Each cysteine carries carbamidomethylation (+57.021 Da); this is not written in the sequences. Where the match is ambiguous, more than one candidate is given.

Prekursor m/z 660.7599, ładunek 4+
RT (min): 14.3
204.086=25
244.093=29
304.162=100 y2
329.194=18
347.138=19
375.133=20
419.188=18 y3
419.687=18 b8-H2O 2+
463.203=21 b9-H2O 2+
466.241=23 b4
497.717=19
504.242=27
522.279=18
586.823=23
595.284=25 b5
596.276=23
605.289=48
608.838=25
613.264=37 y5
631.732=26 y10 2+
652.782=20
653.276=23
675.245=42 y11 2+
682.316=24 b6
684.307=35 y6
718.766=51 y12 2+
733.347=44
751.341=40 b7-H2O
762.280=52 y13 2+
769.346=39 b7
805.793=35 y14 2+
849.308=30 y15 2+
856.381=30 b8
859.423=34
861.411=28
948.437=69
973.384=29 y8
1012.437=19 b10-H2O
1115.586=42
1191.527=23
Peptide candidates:
1) RPPDESSSSSSSSSCECEAGHDER	99%
PTMs: only the fixed ones | Elemental formula: C98H154N34O48S2 | Error: +0.3 ppm | Intensity explained: 55% | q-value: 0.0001 | Source protein: C4 group specific protein (GL50803_0013747, A8BTP1) | Position in protein: 20-43 | Protein's organism: Giardia intestinalis | Precursor neutral mass: 2639.010 Da | Residues whose order the peaks leave open: R1-D4, C15-E16, C17-E18, G20-H21, E23-R24

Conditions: The sample material stems from Giardia lamblia ATCC 50803. The enzyme used for digestion was trypsin. Measured on Q Exactive Plus (HCD).